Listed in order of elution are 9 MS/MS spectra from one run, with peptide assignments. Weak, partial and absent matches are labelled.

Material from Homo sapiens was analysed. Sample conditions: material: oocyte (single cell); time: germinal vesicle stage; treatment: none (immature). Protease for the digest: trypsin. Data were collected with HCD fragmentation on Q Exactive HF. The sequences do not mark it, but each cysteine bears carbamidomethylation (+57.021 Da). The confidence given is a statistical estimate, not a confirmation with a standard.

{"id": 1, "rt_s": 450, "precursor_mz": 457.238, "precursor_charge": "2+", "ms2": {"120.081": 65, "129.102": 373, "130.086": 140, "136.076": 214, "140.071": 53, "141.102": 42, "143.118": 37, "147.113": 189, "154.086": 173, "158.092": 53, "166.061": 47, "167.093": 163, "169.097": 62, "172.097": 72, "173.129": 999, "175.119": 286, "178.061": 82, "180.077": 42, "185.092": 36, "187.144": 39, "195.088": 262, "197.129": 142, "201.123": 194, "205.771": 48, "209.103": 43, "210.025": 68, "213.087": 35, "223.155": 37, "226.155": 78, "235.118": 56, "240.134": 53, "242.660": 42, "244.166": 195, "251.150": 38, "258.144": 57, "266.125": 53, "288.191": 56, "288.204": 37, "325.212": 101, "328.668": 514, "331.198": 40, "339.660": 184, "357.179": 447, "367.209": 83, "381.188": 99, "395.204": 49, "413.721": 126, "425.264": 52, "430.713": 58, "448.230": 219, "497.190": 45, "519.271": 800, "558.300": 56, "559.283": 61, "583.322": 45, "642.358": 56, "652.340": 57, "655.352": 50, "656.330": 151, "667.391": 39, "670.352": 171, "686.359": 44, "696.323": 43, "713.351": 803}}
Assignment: SLGHACIR
Posterior probability: 0.99
Share of listed intensity explained: 60%
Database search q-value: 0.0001
Observed mass: 912.461 Da
Labelled peaks: 158.092 -> y1-NH3 | 167.093 -> int GH-CO | 173.129 -> a2 | 175.119 -> y1 | 195.088 -> int GH | 201.123 -> b2 | 209.103 -> int HA | 240.134 -> b3-H2O | 258.144 -> b3 | 266.125 -> int GHA | 288.204 -> y2 | 328.668 -> y5^2+ | 357.179 -> y6^2+ | 367.209 -> a4 | 395.204 -> b4 | 413.721 -> y7^2+ | 448.230 -> y3 | 519.271 -> y4 | 656.330 -> y5 | 696.323 -> y6-NH3 | 713.351 -> y6

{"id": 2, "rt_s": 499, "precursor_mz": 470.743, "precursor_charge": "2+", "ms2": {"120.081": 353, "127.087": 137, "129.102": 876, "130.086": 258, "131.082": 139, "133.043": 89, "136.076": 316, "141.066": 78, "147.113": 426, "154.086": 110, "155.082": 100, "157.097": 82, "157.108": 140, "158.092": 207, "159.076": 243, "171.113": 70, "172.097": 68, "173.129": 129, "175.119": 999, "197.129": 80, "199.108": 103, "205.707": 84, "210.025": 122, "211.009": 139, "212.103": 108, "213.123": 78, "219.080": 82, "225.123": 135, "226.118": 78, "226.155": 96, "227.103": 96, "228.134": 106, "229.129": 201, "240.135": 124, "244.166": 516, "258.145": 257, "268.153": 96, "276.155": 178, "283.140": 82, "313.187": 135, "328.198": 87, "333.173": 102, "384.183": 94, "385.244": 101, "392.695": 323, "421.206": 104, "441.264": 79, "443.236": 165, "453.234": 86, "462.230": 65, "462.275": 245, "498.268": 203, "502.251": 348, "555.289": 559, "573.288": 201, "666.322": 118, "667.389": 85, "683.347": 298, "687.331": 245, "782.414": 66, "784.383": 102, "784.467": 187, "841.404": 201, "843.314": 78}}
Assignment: VGPNAPEEK
Posterior probability: 0.98
Share of listed intensity explained: 33%
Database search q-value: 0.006
Observed mass: 939.471 Da
Labelled peaks: 129.102 -> a2 | 130.086 -> y1-NH3 | 147.113 -> y1 | 157.097 -> b2 | 226.155 -> a3 | 258.145 -> y2-H2O | 276.155 -> y2 | 283.140 -> int PNA | 384.183 -> y7-NH3^2+ | 392.695 -> y7^2+ | 421.206 -> y8^2+ | 462.230 -> p-NH3^2+ | 502.251 -> y4 | 573.288 -> y5 | 687.331 -> y6 | 784.383 -> y7 | 841.404 -> y8

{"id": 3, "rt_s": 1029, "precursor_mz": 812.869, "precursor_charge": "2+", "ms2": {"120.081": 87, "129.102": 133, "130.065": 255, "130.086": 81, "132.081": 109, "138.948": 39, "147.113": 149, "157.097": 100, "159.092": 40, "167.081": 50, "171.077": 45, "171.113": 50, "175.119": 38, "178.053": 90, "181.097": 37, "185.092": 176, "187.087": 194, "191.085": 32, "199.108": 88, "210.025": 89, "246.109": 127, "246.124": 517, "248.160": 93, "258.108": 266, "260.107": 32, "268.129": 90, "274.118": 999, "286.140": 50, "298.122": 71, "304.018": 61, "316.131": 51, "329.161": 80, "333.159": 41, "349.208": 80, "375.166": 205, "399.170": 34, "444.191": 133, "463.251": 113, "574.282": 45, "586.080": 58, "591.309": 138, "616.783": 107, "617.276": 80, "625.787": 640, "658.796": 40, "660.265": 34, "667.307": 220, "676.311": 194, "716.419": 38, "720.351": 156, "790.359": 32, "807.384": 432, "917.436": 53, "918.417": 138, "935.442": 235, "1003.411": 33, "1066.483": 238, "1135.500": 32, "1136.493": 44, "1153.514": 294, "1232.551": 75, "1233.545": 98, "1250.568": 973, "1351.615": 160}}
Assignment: SWTPSMQSEQNTTK
Posterior probability: 0.99
Share of listed intensity explained: 84%
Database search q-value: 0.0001
Observed mass: 1623.723 Da
Labelled peaks: 129.102 -> y1-H2O | 130.086 -> y1-NH3 | 147.113 -> y1 | 157.097 -> int PS-CO | 159.092 -> Imm-W | 167.081 -> int PS-H2O | 171.113 -> int TP-CO | 181.097 -> int TP-H2O | 185.092 -> int PS | 199.108 -> int TP | 246.124 -> a2 | 248.160 -> y2 | 258.108 -> int EQ | 260.107 -> int MQ | 268.129 -> int TPS-H2O | 274.118 -> b2 | 286.140 -> int TPS | 298.122 -> int PSM-H2O | 316.131 -> int PSM | 349.208 -> y3 | 375.166 -> b3 | 444.191 -> int PSMQ | 463.251 -> y4 | 574.282 -> y5-NH3 | 591.309 -> y5 | 616.783 -> y11-H2O^2+ | 617.276 -> y11-NH3^2+ | 625.787 -> y11^2+ | 660.265 -> int PSMQSE | 667.307 -> y12-H2O^2+ | 676.311 -> y12^2+ | 720.351 -> y6 | 790.359 -> y7-NH3 | 807.384 -> y7 | 917.436 -> y8-H2O | 918.417 -> y8-NH3 | 935.442 -> y8 | 1066.483 -> y9 | 1135.500 -> y10-H2O | 1136.493 -> y10-NH3 | 1153.514 -> y10 | 1232.551 -> y11-H2O | 1233.545 -> y11-NH3 | 1250.568 -> y11 | 1351.615 -> y12

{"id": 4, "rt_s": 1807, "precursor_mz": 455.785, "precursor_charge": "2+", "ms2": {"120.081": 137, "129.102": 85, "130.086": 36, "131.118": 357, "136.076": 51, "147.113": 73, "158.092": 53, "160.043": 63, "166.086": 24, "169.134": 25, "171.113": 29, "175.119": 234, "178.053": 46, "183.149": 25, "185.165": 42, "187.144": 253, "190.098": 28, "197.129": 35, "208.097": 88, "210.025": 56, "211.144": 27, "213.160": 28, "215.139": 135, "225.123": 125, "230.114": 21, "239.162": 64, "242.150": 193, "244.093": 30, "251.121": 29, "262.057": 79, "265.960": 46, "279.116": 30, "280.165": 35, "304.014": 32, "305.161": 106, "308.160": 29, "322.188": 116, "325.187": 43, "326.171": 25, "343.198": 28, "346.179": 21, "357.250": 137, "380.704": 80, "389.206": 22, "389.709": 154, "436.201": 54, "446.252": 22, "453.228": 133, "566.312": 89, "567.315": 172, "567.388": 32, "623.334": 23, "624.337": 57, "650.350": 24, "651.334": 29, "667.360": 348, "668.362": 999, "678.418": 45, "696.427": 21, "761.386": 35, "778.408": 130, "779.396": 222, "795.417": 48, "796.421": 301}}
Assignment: TLEPIPLK
Posterior probability: 0.90
Share of listed intensity explained: 14%
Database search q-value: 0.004
Observed mass: 909.555 Da
Labelled peaks: 129.102 -> y1-H2O | 130.086 -> y1-NH3 | 147.113 -> y1 | 187.144 -> a2 | 197.129 -> b2-H2O | 215.139 -> b2 | 326.171 -> b3-H2O | 357.250 -> y3 | 567.388 -> y5 | 678.418 -> y6-H2O | 696.427 -> y6

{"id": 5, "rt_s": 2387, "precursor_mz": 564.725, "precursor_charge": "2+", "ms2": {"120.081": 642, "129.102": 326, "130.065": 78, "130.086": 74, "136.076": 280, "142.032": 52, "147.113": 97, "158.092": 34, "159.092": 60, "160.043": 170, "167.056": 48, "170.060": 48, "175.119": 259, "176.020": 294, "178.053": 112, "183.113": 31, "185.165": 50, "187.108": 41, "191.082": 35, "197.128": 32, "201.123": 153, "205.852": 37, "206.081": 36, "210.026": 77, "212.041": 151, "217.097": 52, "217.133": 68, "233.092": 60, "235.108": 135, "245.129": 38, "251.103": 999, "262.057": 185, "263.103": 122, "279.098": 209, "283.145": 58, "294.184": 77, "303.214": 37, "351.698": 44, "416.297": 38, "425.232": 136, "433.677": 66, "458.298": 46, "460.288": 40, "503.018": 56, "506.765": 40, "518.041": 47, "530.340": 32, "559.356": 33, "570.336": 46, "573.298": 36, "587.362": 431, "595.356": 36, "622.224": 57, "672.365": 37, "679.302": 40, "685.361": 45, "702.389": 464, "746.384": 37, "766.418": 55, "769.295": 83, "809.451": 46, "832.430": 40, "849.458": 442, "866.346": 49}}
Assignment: DFPFDDCGR
Posterior probability: 0.98
Share of listed intensity explained: 19%
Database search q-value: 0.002
Observed mass: 1127.435 Da
Labelled peaks: 120.081 -> Imm-F | 158.092 -> y1-NH3 | 175.119 -> y1 | 235.108 -> a2 | 263.103 -> b2 | 433.677 -> y7^2+ | 622.224 -> y5 | 769.295 -> y6 | 866.346 -> y7

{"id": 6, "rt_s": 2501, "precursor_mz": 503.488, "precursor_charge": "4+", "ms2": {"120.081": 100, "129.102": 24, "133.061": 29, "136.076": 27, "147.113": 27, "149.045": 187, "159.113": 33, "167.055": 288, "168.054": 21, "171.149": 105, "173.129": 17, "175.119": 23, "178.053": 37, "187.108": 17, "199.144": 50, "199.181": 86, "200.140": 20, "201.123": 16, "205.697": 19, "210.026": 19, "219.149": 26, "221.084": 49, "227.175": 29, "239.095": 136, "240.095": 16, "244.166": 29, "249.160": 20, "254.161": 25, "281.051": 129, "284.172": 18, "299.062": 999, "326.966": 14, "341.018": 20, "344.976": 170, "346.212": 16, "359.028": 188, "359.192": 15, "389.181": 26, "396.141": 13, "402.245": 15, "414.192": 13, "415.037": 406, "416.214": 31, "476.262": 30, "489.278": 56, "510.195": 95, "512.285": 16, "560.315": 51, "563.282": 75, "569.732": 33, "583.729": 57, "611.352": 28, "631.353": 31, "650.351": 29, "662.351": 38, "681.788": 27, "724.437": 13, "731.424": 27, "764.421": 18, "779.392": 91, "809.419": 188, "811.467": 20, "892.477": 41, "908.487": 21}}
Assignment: DDDHNGHIDFITAASNLR
Posterior probability: 0.90
Share of listed intensity explained: 10%
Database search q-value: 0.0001
Observed mass: 2009.923 Da
Labelled peaks: 120.081 -> Imm-F | 175.119 -> y1 | 396.141 -> b7^2+ | 402.245 -> y3 | 489.278 -> y4 | 510.195 -> b9^2+ | 560.315 -> y5 | 583.729 -> b10^2+ | 631.353 -> y6 | 681.788 -> b12-H2O^2+
Likely also present: VNVHGIFSVSSASLVEVHK [z=4] - 147.113 -> y1 | 284.172 -> y2 | 512.285 -> y4 | 611.352 -> y5 | 724.437 -> y6 | 811.467 -> y7

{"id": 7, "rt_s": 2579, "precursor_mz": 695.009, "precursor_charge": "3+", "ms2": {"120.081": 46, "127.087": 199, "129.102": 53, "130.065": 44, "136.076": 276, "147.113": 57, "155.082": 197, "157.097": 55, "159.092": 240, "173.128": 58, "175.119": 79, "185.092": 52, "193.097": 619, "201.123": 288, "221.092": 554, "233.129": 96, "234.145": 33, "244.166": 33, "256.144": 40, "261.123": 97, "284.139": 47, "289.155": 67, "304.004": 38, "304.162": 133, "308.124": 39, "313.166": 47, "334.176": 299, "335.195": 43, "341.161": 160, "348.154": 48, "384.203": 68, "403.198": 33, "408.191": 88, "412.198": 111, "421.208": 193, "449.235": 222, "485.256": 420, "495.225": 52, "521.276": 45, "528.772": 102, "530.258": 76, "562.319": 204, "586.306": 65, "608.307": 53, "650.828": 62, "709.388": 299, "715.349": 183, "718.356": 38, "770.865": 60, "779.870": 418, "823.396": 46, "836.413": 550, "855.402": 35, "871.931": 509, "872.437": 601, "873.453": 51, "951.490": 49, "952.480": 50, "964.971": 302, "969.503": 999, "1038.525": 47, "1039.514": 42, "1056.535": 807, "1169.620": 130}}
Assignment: GPWALEEESLVGREPEER
Posterior probability: 0.99
Share of listed intensity explained: 37%
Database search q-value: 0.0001
Observed mass: 2082.005 Da
Labelled peaks: 127.087 -> a2 | 155.082 -> b2 | 159.092 -> Imm-W | 175.119 -> y1 | 304.162 -> y2 | 313.166 -> a3 | 341.161 -> b3 | 384.203 -> a4 | 412.198 -> b4 | 530.258 -> y4 | 586.306 -> y10^2+ | 650.828 -> y11^2+ | 715.349 -> y12^2+ | 770.865 -> y13-H2O^2+ | 779.870 -> y13^2+ | 836.413 -> y14^2+ | 855.402 -> y7-NH3 | 871.931 -> y15^2+ | 872.437 -> y15^2+ 13C | 964.971 -> y16^2+
Likely also present: GYISPYFINTSK [z=2] - 147.113 -> y1 | 221.092 -> b2 | 234.145 -> y2 | 334.176 -> b3 | 421.208 -> b4 | 449.235 -> y4 | 562.319 -> y5 | 709.388 -> y6 | 969.503 -> y8 | 1056.535 -> y9 | 1169.620 -> y10

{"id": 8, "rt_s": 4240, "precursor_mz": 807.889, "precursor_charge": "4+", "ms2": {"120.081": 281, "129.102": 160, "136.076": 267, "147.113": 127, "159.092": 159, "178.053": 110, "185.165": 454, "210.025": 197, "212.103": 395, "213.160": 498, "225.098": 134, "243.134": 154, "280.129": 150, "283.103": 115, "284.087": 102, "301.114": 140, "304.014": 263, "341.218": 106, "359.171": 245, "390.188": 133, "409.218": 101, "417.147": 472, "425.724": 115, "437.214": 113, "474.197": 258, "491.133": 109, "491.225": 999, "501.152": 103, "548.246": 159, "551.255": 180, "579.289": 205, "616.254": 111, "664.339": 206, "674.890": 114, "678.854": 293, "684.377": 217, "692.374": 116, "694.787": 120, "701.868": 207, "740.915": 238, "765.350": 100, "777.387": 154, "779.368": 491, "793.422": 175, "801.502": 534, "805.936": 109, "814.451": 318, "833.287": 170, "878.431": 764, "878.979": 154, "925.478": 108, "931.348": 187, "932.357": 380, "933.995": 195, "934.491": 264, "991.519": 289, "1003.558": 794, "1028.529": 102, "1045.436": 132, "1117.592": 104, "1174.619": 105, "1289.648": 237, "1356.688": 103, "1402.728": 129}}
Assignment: not identified
Observed mass: 3227.527 Da

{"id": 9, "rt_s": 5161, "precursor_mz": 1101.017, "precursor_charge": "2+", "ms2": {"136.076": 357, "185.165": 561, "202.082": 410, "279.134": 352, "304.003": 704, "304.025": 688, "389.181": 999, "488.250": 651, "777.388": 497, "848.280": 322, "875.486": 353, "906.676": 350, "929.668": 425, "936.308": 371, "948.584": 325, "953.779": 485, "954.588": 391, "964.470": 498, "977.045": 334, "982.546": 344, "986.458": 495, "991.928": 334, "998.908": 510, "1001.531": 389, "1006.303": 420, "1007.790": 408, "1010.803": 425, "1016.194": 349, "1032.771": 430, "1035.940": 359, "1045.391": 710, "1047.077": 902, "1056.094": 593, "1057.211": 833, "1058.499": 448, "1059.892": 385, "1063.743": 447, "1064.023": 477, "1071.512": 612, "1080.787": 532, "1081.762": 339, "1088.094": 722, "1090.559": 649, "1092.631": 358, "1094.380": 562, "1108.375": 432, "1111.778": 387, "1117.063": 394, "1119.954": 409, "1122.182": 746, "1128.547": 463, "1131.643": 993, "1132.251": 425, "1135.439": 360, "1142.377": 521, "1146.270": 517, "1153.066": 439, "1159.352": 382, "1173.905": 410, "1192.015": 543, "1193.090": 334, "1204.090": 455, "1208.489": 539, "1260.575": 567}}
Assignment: unknown
Observed mass: 2200.019 Da